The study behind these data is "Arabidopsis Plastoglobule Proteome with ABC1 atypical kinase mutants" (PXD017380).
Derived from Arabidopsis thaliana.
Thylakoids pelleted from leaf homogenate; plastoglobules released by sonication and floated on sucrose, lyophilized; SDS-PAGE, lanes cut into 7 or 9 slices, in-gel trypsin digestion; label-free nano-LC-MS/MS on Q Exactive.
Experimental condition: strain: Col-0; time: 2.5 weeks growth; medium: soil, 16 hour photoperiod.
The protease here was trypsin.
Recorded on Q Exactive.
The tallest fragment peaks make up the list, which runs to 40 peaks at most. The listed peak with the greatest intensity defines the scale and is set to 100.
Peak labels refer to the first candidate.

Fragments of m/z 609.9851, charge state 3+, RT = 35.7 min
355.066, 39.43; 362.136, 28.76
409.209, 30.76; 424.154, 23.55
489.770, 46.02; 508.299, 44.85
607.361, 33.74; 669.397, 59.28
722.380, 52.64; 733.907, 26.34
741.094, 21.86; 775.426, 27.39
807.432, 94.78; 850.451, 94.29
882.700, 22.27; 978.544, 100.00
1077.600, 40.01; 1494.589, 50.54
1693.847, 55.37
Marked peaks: [(607.361, "y5"), (722.380, "y6"), (850.451, "y7"), (978.544, "y8"), (489.770, "y8²⁺"), (1077.600, "y9"), (733.907, "y12²⁺"), (807.432, "y13²⁺"), (362.136, "b3"), (775.426, "y13-CH4SO²⁺"), (424.154, "int M[+15.9949]EF")]
Top hit: DVM[+15.9949]EFLVKQDVVAYR
Confidence in the match: 0.99
Close rivals: none
Modifications: oxidation on M3; Mass error: +5.4 ppm; Bonds covered: 7 of 14; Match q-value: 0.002